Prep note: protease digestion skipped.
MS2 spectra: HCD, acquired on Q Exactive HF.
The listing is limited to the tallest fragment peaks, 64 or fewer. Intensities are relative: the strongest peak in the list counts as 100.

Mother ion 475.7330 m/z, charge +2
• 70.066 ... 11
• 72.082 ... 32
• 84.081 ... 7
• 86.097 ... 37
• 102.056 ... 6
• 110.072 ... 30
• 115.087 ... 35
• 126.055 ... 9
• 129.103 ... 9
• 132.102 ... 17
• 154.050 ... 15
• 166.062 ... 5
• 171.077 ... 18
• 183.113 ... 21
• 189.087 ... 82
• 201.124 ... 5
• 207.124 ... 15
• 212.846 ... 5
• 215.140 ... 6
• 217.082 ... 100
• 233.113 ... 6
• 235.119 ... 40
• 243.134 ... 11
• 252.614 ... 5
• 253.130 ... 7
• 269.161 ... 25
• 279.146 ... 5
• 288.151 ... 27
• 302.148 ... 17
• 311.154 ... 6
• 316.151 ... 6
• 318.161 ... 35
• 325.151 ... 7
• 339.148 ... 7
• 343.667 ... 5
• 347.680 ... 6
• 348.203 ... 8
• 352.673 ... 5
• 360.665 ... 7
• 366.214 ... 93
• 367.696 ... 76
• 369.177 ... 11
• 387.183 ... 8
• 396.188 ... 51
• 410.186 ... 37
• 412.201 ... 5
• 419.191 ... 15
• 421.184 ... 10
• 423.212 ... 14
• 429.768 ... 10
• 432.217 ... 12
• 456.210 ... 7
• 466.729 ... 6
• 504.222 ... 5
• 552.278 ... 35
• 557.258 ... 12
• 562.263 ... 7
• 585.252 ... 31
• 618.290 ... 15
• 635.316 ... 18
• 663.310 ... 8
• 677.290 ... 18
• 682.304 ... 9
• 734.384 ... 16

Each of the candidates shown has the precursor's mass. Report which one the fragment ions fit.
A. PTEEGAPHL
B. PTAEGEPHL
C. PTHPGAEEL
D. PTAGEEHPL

Option B.

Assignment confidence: 99%
Peak annotations:
| m/z | ion |
|---|---|
| 132.102 | y1 |
| 269.161 | y2 |
| 366.214 | y3 |
| 552.278 | y5 |
| 456.210 | b5 |
| 585.252 | b6 |
| 682.304 | b7 |
| 410.186 | b8^2 |
| 348.203 | y3-18 |
| 663.310 | y6-18 |
| 557.258 | a6 |
| 466.729 | p-18^2 |
| 421.184 | int GEPH |
| 70.066 | Imm-P |
| 86.097 | Imm-L/I |
| 102.056 | Imm-E |
| 110.072 | Imm-H |